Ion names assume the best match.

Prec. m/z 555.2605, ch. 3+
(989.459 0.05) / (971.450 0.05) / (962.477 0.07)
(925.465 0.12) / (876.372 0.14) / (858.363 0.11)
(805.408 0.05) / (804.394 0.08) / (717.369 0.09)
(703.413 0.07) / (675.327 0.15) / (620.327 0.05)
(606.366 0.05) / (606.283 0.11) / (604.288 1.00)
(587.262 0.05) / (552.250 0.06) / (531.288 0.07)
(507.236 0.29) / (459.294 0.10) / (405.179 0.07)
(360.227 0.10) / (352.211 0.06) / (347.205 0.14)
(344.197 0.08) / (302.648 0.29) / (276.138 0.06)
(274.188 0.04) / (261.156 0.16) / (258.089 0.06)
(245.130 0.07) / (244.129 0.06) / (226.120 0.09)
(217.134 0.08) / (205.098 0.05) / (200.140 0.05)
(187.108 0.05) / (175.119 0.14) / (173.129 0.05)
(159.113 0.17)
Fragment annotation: 175.119 (y1), 244.129 (int(DK)), 258.089 (int(PC[Carbamidomethyl])), 302.648 (y5++), 347.205 (y3), 507.236 (y4), 587.262 (y5-NH3), 604.288 (y5), 675.327 (y6), 858.363 (b8-H2O), 876.372 (b8), 971.450 (b9-H2O), 989.459 (b9)
Proposed peptide: DGPEDKFSLAPC[Carbamidomethyl]ATR
Certainty: 90%
Mods: carbamidomethylation on C12
Chemical formula: C70H110N20O25S
Theoretical neutral mass: 1662.7672 Da
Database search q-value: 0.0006
Measured neutral mass: 1662.760 Da

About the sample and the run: Proteins were subjected to digestion with trypsin. Acquisition instrument: Q Exactive.